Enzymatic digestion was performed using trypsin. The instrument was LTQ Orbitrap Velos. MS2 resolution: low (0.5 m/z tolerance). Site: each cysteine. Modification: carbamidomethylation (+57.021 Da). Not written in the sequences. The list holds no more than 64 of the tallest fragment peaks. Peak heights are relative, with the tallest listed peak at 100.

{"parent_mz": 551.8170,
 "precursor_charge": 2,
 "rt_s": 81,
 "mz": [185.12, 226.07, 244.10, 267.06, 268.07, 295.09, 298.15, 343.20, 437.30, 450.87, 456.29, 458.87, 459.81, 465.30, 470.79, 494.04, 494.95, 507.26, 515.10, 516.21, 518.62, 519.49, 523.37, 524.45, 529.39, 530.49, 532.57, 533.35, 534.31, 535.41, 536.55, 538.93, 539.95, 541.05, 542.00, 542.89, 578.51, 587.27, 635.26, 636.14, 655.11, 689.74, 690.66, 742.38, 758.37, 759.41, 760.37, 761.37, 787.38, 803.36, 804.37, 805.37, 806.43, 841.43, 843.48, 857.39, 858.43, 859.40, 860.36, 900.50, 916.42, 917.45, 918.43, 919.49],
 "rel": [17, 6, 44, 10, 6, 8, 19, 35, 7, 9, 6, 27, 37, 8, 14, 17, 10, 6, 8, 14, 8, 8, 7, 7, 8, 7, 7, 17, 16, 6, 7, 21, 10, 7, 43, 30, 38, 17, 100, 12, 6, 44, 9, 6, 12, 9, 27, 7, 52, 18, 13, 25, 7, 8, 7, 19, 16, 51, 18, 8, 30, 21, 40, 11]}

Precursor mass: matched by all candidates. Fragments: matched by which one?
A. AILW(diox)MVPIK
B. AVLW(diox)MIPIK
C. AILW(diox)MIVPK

The answer is AILW(diox)MIVPK, option C. Matched b and y ions per candidate: 9 for A, 3 for B and 12 for C.

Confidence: probable
Peaks accounted for: 185.12 -> b2, 226.07 -> y2-H2O, 244.10 -> y2, 298.15 -> b3, 343.20 -> y3, 456.29 -> y4, 459.81 -> y7 2+, 516.21 -> b4, 587.27 -> y5, 742.38 -> b6-H2O, 760.37 -> b6, 761.37 -> b6 M+1, 805.37 -> y6, 806.43 -> y6 M+1, 841.43 -> b7-H2O, 859.40 -> b7, 860.36 -> b7 M+1, 918.43 -> y7, 919.49 -> y7 M+1